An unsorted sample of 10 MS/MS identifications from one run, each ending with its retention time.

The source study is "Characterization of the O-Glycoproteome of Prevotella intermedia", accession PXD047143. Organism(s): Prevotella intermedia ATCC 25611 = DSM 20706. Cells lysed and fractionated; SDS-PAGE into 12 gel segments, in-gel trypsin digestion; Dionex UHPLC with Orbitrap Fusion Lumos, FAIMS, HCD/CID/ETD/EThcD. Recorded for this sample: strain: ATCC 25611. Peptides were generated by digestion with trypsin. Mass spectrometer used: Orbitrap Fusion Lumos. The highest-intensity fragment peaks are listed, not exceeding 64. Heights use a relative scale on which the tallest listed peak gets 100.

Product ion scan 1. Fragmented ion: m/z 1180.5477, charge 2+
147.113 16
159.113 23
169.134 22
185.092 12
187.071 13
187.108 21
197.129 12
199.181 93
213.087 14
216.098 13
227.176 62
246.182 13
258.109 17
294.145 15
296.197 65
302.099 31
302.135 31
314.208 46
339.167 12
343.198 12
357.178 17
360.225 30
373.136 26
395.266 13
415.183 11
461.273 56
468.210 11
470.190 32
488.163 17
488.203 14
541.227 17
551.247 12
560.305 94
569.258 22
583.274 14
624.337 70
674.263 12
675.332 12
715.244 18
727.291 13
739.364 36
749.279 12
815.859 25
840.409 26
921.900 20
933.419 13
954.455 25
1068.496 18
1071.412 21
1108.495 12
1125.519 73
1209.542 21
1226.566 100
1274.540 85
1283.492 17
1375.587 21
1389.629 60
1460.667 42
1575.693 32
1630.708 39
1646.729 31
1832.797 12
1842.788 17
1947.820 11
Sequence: LISVDGEADAYTGNNTDYTNVK
Probability: 99%
Explained peaks: [(1226.57, "y11"), (199.18, "a2"), (1125.52, "y10"), (624.34, "y5"), (296.20, "b3-H2O"), (227.18, "b2"), (1389.63, "y12"), (461.27, "y4"), (314.21, "b3"), (1460.67, "y13"), (739.36, "y6"), (1575.69, "y14"), (1646.73, "y15"), (302.14, "internal-SVD"), (302.10, "internal-DGE"), (360.23, "y3"), (840.41, "y7"), (373.14, "internal-DGEA"), (954.46, "y8"), (159.11, "internal-SV-CO"), (187.11, "internal-SV"), (1209.54, "y11-NH3"), (1068.50, "y9"), (258.11, "internal-GEA"), (147.11, "y1"), (395.27, "b4-H2O"), (246.18, "y2"), (216.10, "internal-NT"), (187.07, "internal-GE"), (1108.50, "y10-NH3"), (343.20, "y3-NH3"), (1832.80, "y17"), (1947.82, "y18")]
Recorded at 38.2 min

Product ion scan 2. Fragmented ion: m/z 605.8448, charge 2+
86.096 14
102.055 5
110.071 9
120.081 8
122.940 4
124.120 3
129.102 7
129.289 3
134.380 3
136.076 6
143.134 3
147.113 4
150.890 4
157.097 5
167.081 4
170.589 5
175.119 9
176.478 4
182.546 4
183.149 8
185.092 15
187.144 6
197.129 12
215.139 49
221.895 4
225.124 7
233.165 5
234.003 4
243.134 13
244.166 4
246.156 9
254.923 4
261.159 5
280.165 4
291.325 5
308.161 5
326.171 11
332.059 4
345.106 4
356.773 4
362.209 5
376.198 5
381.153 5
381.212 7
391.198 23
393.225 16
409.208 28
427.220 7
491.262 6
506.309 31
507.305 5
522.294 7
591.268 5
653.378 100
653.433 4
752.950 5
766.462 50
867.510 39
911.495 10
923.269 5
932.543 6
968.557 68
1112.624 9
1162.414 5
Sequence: ELTTLFLFAR
Probability: 99%
Explained peaks: [(653.38, "y5"), (968.56, "y8"), (766.46, "y6"), (215.14, "a2"), (867.51, "y7"), (506.31, "y4"), (393.23, "y3"), (86.10, "imm(L/I)"), (243.13, "b2"), (326.17, "b3-H2O"), (175.12, "y1"), (246.16, "y2"), (120.08, "imm(F)"), (427.22, "b4-H2O"), (225.12, "b2-H2O"), (261.16, "internal-LF"), (362.21, "internal-TLF"), (233.17, "internal-LF-CO"), (102.06, "a1"), (376.20, "y3-NH3")]
Recorded at 52.1 min

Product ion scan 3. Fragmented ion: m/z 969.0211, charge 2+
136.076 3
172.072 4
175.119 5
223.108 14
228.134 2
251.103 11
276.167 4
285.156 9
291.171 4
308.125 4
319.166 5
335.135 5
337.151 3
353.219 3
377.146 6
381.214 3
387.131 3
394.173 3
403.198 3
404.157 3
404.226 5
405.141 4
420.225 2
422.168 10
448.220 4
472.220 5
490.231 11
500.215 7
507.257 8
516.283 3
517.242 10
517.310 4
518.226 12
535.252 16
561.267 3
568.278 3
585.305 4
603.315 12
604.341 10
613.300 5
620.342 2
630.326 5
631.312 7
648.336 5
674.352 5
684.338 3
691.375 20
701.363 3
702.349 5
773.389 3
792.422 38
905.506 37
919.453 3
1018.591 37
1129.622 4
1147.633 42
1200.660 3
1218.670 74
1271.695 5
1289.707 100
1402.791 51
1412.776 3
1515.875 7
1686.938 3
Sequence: SYGNLLAAELLTSSLQTR
Probability: 99%
Explained peaks: [(1289.71, "y12"), (1218.67, "y11"), (1402.79, "y13"), (1147.63, "y10"), (792.42, "y7"), (1018.59, "y9"), (905.51, "y8"), (691.38, "y6"), (535.25, "b5"), (223.11, "a2"), (518.23, "b5-NH3"), (251.10, "b2"), (422.17, "b4"), (517.24, "b5-H2O"), (604.34, "y5"), (285.16, "internal-GNL"), (507.26, "a5"), (1515.88, "y14"), (631.31, "b6-NH3"), (335.14, "internal-YGN"), (674.35, "y6-NH3"), (702.35, "b7-NH3"), (630.33, "b6-H2O"), (1271.70, "y12-H2O"), (175.12, "y1"), (648.34, "b6"), (404.23, "y3"), (405.14, "b4-NH3"), (172.07, "internal-GN"), (517.31, "y4"), (276.17, "y2"), (448.22, "internal-YGNL"), (1129.62, "y10-H2O"), (308.13, "b3"), (136.08, "imm(Y)"), (919.45, "b9"), (404.16, "b4-H2O"), (1200.66, "y11-H2O"), (701.36, "b7-H2O"), (773.39, "b8-NH3"), (1686.94, "y16"), (394.17, "a4"), (620.34, "a6"), (228.13, "internal-NL")]
Recorded at 53.4 min

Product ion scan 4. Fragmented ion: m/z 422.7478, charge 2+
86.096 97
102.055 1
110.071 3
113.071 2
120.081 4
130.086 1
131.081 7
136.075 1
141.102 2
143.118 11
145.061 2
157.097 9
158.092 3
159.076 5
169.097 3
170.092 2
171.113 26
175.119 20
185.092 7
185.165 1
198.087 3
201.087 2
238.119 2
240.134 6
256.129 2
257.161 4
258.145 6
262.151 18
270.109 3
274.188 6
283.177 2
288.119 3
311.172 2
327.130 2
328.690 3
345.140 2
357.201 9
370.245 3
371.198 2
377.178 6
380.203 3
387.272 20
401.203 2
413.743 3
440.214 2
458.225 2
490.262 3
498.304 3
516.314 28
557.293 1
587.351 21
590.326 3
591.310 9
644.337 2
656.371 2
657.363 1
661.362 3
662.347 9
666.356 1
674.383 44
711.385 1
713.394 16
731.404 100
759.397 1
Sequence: LGSAELVR
Probability: 99%
Explained peaks: [(731.40, "y7"), (86.10, "imm(L/I)"), (674.38, "y6"), (516.31, "y4"), (171.11, "b2"), (587.35, "y5"), (175.12, "y1"), (387.27, "y3"), (713.39, "y7-H2O"), (143.12, "a2"), (357.20, "y7-H2O++"), (131.08, "internal-SA-CO"), (258.15, "b3"), (274.19, "y2"), (240.13, "b3-H2O"), (159.08, "internal-SA"), (257.16, "y2-NH3"), (498.30, "y4-H2O"), (158.09, "y1-NH3"), (328.69, "y6-H2O++"), (288.12, "internal-SAE"), (370.25, "y3-NH3"), (413.74, "precursor-H2O++"), (270.11, "internal-SAE-H2O"), (401.20, "internal-SAEL"), (345.14, "internal-GSAE"), (458.23, "b5"), (145.06, "internal-GS"), (440.21, "b5-H2O"), (201.09, "internal-AE"), (311.17, "b4-H2O"), (656.37, "y6-H2O"), (102.06, "imm(E)"), (657.36, "y6-NH3")]
Recorded at 25.3 min

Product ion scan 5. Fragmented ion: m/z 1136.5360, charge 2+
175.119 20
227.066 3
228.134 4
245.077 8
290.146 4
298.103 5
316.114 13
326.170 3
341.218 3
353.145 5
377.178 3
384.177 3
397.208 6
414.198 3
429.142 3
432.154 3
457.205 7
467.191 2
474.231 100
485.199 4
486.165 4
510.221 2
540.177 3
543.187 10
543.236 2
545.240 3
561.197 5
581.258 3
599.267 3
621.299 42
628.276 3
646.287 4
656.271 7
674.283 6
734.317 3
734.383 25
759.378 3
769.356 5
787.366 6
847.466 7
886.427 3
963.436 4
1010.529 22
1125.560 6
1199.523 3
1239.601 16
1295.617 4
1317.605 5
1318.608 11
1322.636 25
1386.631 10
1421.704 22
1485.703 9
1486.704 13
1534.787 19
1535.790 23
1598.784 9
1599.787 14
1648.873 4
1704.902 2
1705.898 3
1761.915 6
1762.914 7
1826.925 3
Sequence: EDAMGGILVM(ox)NDYILFPSDR
Probability: 99%
Explained peaks: [(474.23, "y4"), (621.30, "y5"), (734.38, "y6"), (1322.64, "y11-CH4SO"), (1535.79, "y13-CH4SO isotope"), (1421.70, "y12-CH4SO"), (1010.53, "y8"), (175.12, "y1"), (1534.79, "y13-CH4SO"), (1239.60, "y10"), (1599.79, "y13 isotope"), (316.11, "b3"), (1486.70, "y12 isotope"), (543.19, "b6-H2O"), (1386.63, "y11"), (1485.70, "y12"), (1598.78, "y13"), (245.08, "b2"), (847.47, "y7"), (1762.91, "y16-CH4SO isotope"), (457.21, "y4-NH3"), (656.27, "b7-H2O"), (1125.56, "y9"), (674.28, "b7"), (787.37, "b8"), (1761.92, "y16-CH4SO"), (561.20, "b6"), (298.10, "b3-H2O"), (769.36, "b8-H2O"), (228.13, "internal-GGI"), (646.29, "a7"), (290.15, "y2"), (486.17, "b5-H2O"), (377.18, "y3"), (886.43, "b9"), (429.14, "b4-H2O"), (1705.90, "y15-CH4SO isotope"), (540.18, "internal-M(ox)NDY"), (341.22, "internal-GGIL"), (227.07, "b2-H2O"), (1704.90, "y15-CH4SO")]
Recorded at 55.3 min

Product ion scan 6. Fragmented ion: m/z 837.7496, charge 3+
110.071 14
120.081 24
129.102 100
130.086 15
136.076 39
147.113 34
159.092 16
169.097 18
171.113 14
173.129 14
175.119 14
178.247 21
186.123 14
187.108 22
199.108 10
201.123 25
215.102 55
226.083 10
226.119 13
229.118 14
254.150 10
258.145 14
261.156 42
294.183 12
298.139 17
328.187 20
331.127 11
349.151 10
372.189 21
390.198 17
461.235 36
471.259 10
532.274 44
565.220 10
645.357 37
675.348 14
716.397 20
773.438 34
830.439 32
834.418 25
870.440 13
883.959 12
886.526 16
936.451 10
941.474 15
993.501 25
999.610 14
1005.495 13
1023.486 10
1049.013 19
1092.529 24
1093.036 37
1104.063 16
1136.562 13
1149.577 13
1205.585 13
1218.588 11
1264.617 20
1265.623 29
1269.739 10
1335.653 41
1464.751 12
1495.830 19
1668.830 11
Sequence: VDLSSENVGFKAGDVYNALAAENK
Probability: 99%
Explained peaks: [(129.10, "y1-H2O"), (215.10, "b2"), (532.27, "y5"), (261.16, "y2"), (1335.65, "y13"), (136.08, "imm(Y)"), (1093.04, "y21++ isotope"), (645.36, "y6"), (461.24, "y4"), (147.11, "y1"), (830.44, "y8"), (1265.62, "y12 isotope"), (834.42, "y16++"), (201.12, "internal-LS"), (993.50, "y9"), (120.08, "imm(F)"), (1092.53, "y21++"), (187.11, "a2"), (372.19, "y3-H2O"), (716.40, "y7"), (328.19, "b3"), (1264.62, "y12"), (1049.01, "y20++"), (390.20, "y3"), (130.09, "y1-NH3"), (173.13, "internal-LS-CO"), (229.12, "internal-DL"), (1005.50, "y19++"), (883.96, "y17++"), (331.13, "internal-SEN"), (349.15, "internal-YNA")]
Recorded at 43.8 min

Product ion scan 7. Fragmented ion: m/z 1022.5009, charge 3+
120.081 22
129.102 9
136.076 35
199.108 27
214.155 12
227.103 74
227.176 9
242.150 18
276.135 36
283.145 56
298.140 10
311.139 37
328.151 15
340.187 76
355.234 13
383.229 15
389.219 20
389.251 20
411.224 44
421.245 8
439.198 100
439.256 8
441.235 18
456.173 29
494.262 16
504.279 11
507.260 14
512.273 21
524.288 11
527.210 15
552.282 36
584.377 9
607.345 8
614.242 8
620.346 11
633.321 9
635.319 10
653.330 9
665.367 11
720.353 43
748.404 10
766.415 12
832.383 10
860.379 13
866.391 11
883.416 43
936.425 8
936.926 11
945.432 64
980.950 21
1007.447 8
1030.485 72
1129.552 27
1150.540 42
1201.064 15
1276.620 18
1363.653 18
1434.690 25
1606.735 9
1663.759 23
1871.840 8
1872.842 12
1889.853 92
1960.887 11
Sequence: YFQLLTPELAPEGGDASFVFYSEDNKK
Probability: 99%
Explained peaks: [(439.20, "b3"), (1889.85, "y17"), (340.19, "internal-PEL"), (227.10, "internal-PE"), (1030.49, "y8"), (945.43, "y17++"), (283.15, "a2"), (411.22, "internal-PELA"), (883.42, "y7"), (720.35, "y6"), (1150.54, "y21++"), (311.14, "b2"), (552.28, "b4"), (276.14, "internal-FQ"), (136.08, "imm(Y)"), (456.17, "internal-PEGGD"), (1129.55, "y9"), (199.11, "internal-TP"), (1434.69, "y12"), (1663.76, "y15"), (120.08, "imm(F)"), (980.95, "y18++"), (389.25, "y3"), (389.22, "internal-FQL"), (1363.65, "y11"), (1276.62, "y10"), (242.15, "internal-QL"), (441.24, "internal-LTPE"), (527.21, "internal-FYSE"), (328.15, "internal-TPE"), (1201.06, "y22++"), (355.23, "internal-QLL"), (1872.84, "y17-NH3"), (214.16, "internal-QL-CO"), (766.42, "b6"), (504.28, "y4"), (936.93, "y17-NH3++"), (866.39, "y7-NH3"), (665.37, "b5"), (524.29, "a4"), (1960.89, "y18"), (298.14, "internal-APE"), (748.40, "b6-H2O"), (832.38, "y15++"), (633.32, "y5"), (129.10, "y1-H2O"), (1606.74, "y14"), (227.18, "internal-LL"), (936.43, "y17-H2O++"), (1871.84, "y17-H2O")]
Recorded at 51.6 min

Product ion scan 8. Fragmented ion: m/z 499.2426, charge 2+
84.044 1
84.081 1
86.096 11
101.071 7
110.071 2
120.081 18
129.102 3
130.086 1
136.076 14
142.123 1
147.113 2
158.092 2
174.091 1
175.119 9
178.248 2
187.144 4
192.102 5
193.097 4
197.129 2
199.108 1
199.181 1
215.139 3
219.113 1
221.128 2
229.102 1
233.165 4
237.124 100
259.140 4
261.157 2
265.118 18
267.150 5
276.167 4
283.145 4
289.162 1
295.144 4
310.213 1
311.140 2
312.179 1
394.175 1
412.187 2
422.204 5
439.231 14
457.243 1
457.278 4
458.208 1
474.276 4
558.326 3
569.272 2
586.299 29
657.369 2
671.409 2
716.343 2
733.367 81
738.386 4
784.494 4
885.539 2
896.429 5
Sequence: TYFFYTR
Probability: 99%
Explained peaks: [(237.12, "a2"), (733.37, "y5"), (586.30, "y4"), (120.08, "imm(F)"), (265.12, "b2"), (136.08, "imm(Y)"), (439.23, "y3"), (175.12, "y1"), (896.43, "y6"), (267.15, "internal-FF-CO"), (422.20, "y3-NH3"), (283.15, "internal-YF-CO"), (295.14, "internal-FF"), (276.17, "y2"), (259.14, "y2-NH3"), (716.34, "y5-NH3"), (569.27, "y4-NH3"), (311.14, "internal-YF"), (412.19, "b3"), (158.09, "y1-NH3"), (458.21, "internal-YFF"), (394.18, "b3-H2O")]
Probable second peptide in the scan: ITLLTPVNK (2+), giving y1 147.11, b2 215.14, y2 261.16, y4 457.28, y5 558.33, y6 671.41, y7 784.49, y8 885.54
Recorded at 35.9 min

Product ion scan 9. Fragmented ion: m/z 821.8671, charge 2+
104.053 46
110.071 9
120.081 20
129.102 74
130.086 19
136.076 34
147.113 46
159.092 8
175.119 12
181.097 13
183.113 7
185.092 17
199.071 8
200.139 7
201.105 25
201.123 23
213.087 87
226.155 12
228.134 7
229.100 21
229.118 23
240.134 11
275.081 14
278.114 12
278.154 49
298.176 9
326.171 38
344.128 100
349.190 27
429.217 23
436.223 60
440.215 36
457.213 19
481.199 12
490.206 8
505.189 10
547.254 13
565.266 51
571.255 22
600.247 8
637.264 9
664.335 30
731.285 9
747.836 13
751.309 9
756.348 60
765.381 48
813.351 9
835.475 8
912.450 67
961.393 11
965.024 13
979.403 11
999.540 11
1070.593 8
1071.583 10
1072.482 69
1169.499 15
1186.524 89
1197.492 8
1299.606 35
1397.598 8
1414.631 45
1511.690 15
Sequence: MPDLNC(cam)FTVESAMK
Probability: 99%
Explained peaks: [(344.13, "b3"), (1186.52, "y10"), (213.09, "internal-PD"), (129.10, "y1-H2O"), (1072.48, "y9"), (912.45, "y8"), (756.35, "y13++"), (436.22, "y4"), (565.27, "y5"), (278.15, "y2"), (765.38, "y7"), (147.11, "y1"), (104.05, "imm(M)"), (1414.63, "y12"), (326.17, "internal-PDL"), (440.22, "internal-PDLN"), (1299.61, "y11"), (664.34, "y6"), (349.19, "y3"), (201.11, "a2"), (201.12, "internal-TV"), (229.12, "internal-DL"), (429.22, "a4"), (571.26, "b5"), (229.10, "b2"), (120.08, "imm(F)"), (130.09, "y1-NH3"), (457.21, "b4"), (185.09, "internal-PD-CO"), (1511.69, "y13"), (1169.50, "y10-NH3"), (275.08, "internal-NC(cam)"), (747.84, "y13-NH3++"), (547.25, "y5-H2O"), (979.40, "b8"), (961.39, "b8-H2O"), (813.35, "precursor-NH3++"), (731.29, "b6"), (600.25, "internal-PDLNC(cam)"), (1397.60, "y12-NH3"), (228.13, "internal-LN"), (183.11, "internal-TV-H2O"), (200.14, "internal-LN-CO")]
Recorded at 44.5 min

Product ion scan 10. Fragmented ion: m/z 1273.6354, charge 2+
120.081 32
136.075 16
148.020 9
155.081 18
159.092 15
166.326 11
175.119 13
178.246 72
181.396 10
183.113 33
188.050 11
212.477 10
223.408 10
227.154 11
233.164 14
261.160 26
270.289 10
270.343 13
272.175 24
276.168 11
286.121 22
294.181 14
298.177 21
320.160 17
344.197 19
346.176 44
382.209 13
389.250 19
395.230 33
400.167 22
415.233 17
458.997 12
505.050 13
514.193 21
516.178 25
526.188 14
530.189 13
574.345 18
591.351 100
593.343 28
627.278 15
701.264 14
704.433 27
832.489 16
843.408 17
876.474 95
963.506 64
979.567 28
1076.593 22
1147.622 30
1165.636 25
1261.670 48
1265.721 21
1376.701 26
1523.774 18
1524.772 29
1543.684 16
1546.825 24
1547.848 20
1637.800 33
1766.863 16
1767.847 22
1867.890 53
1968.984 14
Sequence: LFTAFVTENFDNALSPWGFLTR
Probability: 99%
Explained peaks: [(876.47, "y7"), (963.51, "y8"), (1867.89, "y16"), (1261.67, "y11"), (1637.80, "y14"), (120.08, "imm(F)"), (1147.62, "y10"), (1524.77, "y13 isotope"), (593.34, "y5"), (1376.70, "y12"), (261.16, "b2"), (1076.59, "y9"), (1767.85, "b16"), (298.18, "internal-LSP"), (344.20, "b3-H2O"), (389.25, "y3"), (1523.77, "y13"), (320.16, "internal-FTA"), (415.23, "b4-H2O"), (1766.86, "y15"), (159.09, "imm(W)"), (233.16, "a2"), (175.12, "y1"), (276.17, "y2")]
Recorded at 64.7 min